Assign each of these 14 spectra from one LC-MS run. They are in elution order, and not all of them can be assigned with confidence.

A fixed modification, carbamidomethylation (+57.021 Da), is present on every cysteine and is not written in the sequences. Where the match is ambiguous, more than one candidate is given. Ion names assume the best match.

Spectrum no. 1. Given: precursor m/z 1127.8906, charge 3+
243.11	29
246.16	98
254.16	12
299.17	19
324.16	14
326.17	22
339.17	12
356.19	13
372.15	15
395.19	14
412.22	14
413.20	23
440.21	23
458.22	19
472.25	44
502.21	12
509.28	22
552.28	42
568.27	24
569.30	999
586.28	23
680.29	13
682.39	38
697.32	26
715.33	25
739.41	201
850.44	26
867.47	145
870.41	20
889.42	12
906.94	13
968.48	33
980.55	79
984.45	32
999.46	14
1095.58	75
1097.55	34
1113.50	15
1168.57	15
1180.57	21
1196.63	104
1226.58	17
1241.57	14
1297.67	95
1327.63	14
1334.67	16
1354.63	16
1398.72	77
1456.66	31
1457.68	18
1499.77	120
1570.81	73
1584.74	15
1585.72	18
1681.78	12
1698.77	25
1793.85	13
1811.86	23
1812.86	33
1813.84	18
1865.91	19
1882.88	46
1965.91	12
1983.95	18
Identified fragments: {"246.16": "y2 +AR", "472.25": "y4 +PE", "569.30": "y5 +P", "682.39": "y6 +L", "739.41": "y7 +G", "867.47": "y8 +Q", "980.55": "y9 +I", "1095.58": "y10 +D", "1196.63": "y11 +T", "1297.67": "y12 +T", "1398.72": "y13 +T", "1499.77": "y14 +T", "1570.81": "y15 +A", "458.22": "b4", "586.28": "b5 +Q", "715.33": "b6 +E", "968.48": "b8 +PR", "1327.63": "b11 +PDF", "1456.66": "b12 +E", "1584.74": "b13 +Q", "1698.77": "b14 +N", "1811.86": "b15 +I", "1882.88": "b16 +A", "1983.95": "b17 +T", "552.28": "y5-NH3", "850.44": "y8-NH3", "326.17": "b3-H2O", "440.21": "b4-H2O", "568.27": "b5-H2O", "697.32": "b6-H2O", "1793.85": "b15-H2O", "1965.91": "b17-H2O", "243.11": "int. NQ", "254.16": "int. PR", "299.17": "int. NIA", "324.16": "int. PPE", "356.19": "int. LNQ", "372.15": "int. NQE", "395.19": "int. PPEA", "1812.86": "b15 isotope"}
Ranking:
1) ETLNQEPRPDFEQNIATTTTDIQGLPPEAR, 50%
2) ETLNQEPRPDFEQNLATTTTDIQGLPPEAR, 50%
The I/L forms fit the peaks equally well.

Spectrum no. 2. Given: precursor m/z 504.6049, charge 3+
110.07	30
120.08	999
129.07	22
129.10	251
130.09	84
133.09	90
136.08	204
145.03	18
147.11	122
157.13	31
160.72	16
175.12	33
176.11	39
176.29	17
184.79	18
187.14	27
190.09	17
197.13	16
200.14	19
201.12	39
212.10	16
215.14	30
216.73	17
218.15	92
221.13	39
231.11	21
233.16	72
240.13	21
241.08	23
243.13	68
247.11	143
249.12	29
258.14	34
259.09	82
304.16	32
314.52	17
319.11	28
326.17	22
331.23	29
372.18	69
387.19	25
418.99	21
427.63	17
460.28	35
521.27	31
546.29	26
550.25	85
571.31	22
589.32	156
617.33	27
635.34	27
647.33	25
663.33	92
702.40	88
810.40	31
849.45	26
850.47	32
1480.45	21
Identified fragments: {"147.11": "y1 +K", "218.15": "y2 +A", "331.23": "y3 +L", "460.28": "y4 +E", "589.32": "y5 +E", "702.40": "y6 +I", "258.14": "b2 +KE", "387.19": "b3 +E", "550.25": "b4 +Y", "663.33": "b5 +L", "810.40": "b6 +F", "129.10": "y1-H2O", "130.09": "y1-NH3", "200.14": "y2-H2O", "201.12": "y2-NH3", "571.31": "y5-H2O", "240.13": "b2-H2O", "635.34": "a5", "215.14": "int. IE-CO", "241.08": "int. EE-H2O", "243.13": "int. IE", "259.09": "int. EE", "372.18": "int. IEE", "120.08": "F immonium", "136.08": "Y immonium"}
Ranking:
1) KEEYLFIEELAK, 99%
Modified residues: none; Mass error: +0.6 ppm; Matched intensity: 72%

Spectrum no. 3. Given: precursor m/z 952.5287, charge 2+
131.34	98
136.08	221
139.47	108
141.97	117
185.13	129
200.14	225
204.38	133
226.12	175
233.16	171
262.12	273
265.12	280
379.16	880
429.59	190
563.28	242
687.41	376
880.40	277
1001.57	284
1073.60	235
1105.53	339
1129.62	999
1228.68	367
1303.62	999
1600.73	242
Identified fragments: {"687.41": "y6", "1001.57": "y10", "1129.62": "y12 +GA", "1228.68": "y13 +V", "265.12": "b2 +TY", "379.16": "b3 +N", "563.28": "b5 +IA", "185.13": "int. IA", "136.08": "Y immonium"}
Ranking:
1) TYNIAIVGASGAVGQELIK, 90%
Modified residues: none; Mass error: +0.7 ppm; Matched intensity: 51%

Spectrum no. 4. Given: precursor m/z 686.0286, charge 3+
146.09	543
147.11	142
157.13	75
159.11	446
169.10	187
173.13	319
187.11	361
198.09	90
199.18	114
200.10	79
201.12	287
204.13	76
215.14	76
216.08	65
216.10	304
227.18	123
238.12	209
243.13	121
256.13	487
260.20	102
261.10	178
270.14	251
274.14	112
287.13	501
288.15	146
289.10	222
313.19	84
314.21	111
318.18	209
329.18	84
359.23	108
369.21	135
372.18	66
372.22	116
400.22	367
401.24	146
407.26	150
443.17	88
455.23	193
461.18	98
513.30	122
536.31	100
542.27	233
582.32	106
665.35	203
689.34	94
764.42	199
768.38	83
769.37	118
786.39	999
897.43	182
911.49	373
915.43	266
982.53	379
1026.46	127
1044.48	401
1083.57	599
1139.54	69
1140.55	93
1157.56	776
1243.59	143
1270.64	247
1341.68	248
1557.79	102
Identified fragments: {"147.11": "y1 +K", "204.13": "y2 +G", "318.18": "y3 +N", "455.23": "y4 +H", "542.27": "y5 +S", "689.34": "y6 +F", "786.39": "y7 +P", "915.43": "y8 +E", "1044.48": "y9 +E", "1157.56": "y10 +L", "1270.64": "y11 +I", "1341.68": "y12 +A", "187.11": "b2 +VS", "274.14": "b3 +S", "768.38": "y7-H2O", "897.43": "y8-H2O", "1026.46": "y9-H2O", "1139.54": "y10-H2O", "169.10": "b2-H2O", "256.13": "b3-H2O", "369.21": "b4-H2O", "159.11": "a2", "173.13": "int. SL-CO", "198.09": "int. SQ-H2O", "199.18": "int. LL-CO", "200.10": "int. QA", "201.12": "int. SL", "215.14": "int. LE-CO", "216.10": "int. SQ", "227.18": "int. LL", "243.13": "int. LE", "270.14": "int. SSL-H2O", "287.13": "int. SQA", "288.15": "int. SSL", "313.19": "int. QAI", "314.21": "int. SLL", "329.18": "int. LSQ", "372.18": "int. LEE", "400.22": "int. LSQA", "401.24": "int. SSLL"}
Ranking:
1) VSSLLSQAILEEPFSHNGK, 99%
Modified residues: none; Mass error: +0.1 ppm; Matched intensity: 68%

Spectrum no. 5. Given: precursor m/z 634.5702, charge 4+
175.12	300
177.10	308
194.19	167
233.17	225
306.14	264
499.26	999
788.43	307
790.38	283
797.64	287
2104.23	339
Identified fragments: {"175.12": "y1 +R", "499.26": "b4", "790.38": "b6 +YQ"}
Ranking:
1) DRLNYQQDGDSLEALRPFLER, 60%

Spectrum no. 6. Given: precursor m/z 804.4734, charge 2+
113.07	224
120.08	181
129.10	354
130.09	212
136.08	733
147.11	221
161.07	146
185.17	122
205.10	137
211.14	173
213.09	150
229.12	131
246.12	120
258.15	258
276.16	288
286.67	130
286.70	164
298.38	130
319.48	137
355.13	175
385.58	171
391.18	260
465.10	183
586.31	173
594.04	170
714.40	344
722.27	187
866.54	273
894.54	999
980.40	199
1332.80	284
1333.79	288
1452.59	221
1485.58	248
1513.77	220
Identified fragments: {"147.11": "y1 +K", "276.16": "y2 +E", "391.18": "y3 +D", "714.40": "y6 +PLL", "894.54": "b8", "1332.80": "b12", "129.10": "y1-H2O", "130.09": "y1-NH3", "258.15": "y2-H2O", "866.54": "a8"}
Ranking:
1) RVPDLTLVPLLDEK, 90%
Modified residues: none; Mass error: +1.8 ppm; Matched intensity: 42%

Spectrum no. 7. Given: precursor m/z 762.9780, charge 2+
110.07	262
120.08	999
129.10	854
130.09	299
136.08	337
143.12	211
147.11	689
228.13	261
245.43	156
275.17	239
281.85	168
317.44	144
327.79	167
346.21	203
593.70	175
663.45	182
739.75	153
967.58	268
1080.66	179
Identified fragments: {"147.11": "y1 +K", "275.17": "y3 +GA", "346.21": "y4 +A", "967.58": "b9", "1080.66": "b10 +L", "129.10": "y1-H2O", "130.09": "y1-NH3"}
Ranking:
1) RVVALDLSLLVAGAK, 90%
Modified residues: none; Mass error: +1.0 ppm; Matched intensity: 46%

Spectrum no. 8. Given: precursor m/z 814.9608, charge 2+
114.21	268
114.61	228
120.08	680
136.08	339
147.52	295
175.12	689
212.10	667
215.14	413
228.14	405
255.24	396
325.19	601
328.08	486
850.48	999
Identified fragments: {"175.12": "y1 +R", "325.19": "b3 +LPN", "850.48": "b8", "212.10": "int. PN", "228.14": "int. NL", "136.08": "Y immonium"}
Ranking:
1) LPNLNNLAITNYIR, 30%
2) LPNLNNLAITNYLR, 30%
The I/L forms fit the peaks equally well.

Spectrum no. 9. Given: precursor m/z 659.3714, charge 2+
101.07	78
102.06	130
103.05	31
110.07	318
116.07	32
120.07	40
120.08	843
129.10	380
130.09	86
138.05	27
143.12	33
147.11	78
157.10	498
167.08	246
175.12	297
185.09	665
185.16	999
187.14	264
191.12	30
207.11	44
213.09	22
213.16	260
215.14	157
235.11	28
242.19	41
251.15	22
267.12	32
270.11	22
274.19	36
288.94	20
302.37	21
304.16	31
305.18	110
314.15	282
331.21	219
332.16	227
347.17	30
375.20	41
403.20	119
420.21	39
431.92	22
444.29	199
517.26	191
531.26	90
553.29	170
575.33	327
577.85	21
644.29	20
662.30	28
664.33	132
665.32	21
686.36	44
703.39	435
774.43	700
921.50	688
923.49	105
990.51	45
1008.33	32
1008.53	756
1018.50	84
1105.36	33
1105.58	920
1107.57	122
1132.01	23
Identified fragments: {"175.12": "y1 +R", "274.19": "y2 +V", "331.21": "y3 +G", "444.29": "y4 +L", "575.33": "y5 +M", "703.39": "y6 +Q", "774.43": "y7 +A", "921.50": "y8 +F", "1008.53": "y9 +S", "1105.58": "y10 +P", "553.29": "y10 2+", "213.16": "b2 +VI", "686.36": "y6-NH3", "990.51": "y9-H2O", "185.16": "a2", "129.10": "int. GV-CO", "157.10": "int. GV", "167.08": "int. PS-H2O", "185.09": "int. PS", "207.11": "int. SF-CO", "235.11": "int. SF", "314.15": "int. PSF-H2O", "332.16": "int. PSF", "347.17": "int. FAQ", "403.20": "int. PSFA", "531.26": "int. PSFAQ", "662.30": "int. PSFAQM", "101.07": "Q immonium", "120.08": "F immonium"}
Ranking:
1) VIPSFAQMLGVR, 99%
Modified residues: none; Mass error: +0.6 ppm; Matched intensity: 80%

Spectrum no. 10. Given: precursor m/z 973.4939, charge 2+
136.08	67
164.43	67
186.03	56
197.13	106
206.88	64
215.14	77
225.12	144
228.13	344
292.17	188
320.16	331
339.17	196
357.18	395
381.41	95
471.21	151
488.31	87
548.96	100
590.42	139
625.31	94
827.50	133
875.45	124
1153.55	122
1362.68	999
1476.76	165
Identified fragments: {"488.31": "y4", "875.45": "y7 +EEE", "1362.68": "y11", "357.18": "b3 +ELN", "225.12": "b2-H2O", "339.17": "b3-H2O", "215.14": "a2", "228.13": "int. LN", "136.08": "Y immonium"}
Ranking:
1) ELNLNPLNYEEELSLR, 90%
Modified residues: none; Mass error: -3.1 ppm; Matched intensity: 57%

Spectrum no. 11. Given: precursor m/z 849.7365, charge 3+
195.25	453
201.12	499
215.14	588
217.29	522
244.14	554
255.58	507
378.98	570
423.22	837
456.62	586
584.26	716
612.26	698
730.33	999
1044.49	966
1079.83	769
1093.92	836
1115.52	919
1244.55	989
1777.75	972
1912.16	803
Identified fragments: {"423.22": "y3 +FEK", "730.33": "y5 +FC", "1044.49": "y8 +NSI", "1115.52": "y9 +A", "1244.55": "y10 +E"}
Ranking:
1) M(+15.99)GVSSGSGIGGLGNIEANSIFCFEK, 60%

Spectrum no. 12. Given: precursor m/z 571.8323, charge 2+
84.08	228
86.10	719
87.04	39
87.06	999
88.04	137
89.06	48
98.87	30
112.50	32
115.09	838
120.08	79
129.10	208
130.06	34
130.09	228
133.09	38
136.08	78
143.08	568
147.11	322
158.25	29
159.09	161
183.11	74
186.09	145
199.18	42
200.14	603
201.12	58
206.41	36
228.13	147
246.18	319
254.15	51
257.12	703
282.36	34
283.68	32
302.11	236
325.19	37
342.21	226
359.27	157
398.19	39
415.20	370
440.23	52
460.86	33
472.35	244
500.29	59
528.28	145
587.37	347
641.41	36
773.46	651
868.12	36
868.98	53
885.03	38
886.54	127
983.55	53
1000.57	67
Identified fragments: {"147.11": "y1 +K", "246.18": "y2 +V", "359.27": "y3 +I", "472.35": "y4 +L", "587.37": "y5 +D", "773.46": "y6 +W", "886.54": "y7 +L", "1000.57": "y8 +N", "143.08": "b2 +AA", "257.12": "b3 +N", "129.10": "y1-H2O", "130.09": "y1-NH3", "983.55": "y8-NH3", "115.09": "a2", "186.09": "int. AN", "200.14": "int. NL-CO", "228.13": "int. NL", "302.11": "int. WD", "415.20": "int. LWD", "528.28": "int. LWDL", "84.08": "K-NH3 immonium", "86.10": "L/I immonium", "87.06": "N immonium", "88.04": "D immonium", "159.09": "W immonium"}
Ranking:
1) AANLWDLIVK, 99%
Modified residues: none; Mass error: +0.4 ppm; Matched intensity: 87%

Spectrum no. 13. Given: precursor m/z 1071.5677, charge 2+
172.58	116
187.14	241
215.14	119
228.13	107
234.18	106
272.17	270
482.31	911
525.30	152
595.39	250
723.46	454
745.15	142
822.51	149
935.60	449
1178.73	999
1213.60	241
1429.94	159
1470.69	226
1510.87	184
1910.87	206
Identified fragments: {"272.17": "y2 +PR", "482.31": "y4 +PL", "595.39": "y5 +L", "723.46": "y6 +Q", "822.51": "y7 +V", "935.60": "y8 +L", "1178.73": "y11 +SGV", "228.13": "int. NI"}
Ranking:
1) DYNTDQNISGVLVQLPLPR, 90%
Modified residues: none; Mass error: +4.3 ppm; Matched intensity: 65%

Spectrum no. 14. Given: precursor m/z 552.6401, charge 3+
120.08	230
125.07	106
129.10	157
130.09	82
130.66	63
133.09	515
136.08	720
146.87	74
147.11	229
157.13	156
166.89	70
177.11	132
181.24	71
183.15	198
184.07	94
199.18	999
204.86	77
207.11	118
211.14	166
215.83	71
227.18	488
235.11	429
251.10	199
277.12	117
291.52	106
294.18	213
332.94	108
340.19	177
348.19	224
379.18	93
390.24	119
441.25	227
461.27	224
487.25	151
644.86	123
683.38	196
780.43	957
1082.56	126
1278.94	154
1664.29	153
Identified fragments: {"147.11": "y1 +K", "294.18": "y2 +F", "441.25": "y3 +F", "683.38": "y5 +LE", "780.43": "y6 +P", "1082.56": "y10", "227.18": "b2 +LL", "390.24": "b3 +Y", "461.27": "b4 +A", "129.10": "y1-H2O", "130.09": "y1-NH3", "199.18": "a2", "183.15": "int. PL-CO", "207.11": "int. YA-CO", "211.14": "int. PL", "235.11": "int. YA", "277.12": "int. EF", "340.19": "int. PLE", "348.19": "int. LYA", "487.25": "int. PLEF", "120.08": "F immonium", "136.08": "Y immonium"}
Ranking:
1) LLYAIGGSTPLEFFK, 99%
Modified residues: none; Mass error: +0.9 ppm; Matched intensity: 73%

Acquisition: The digesting enzyme was trypsin.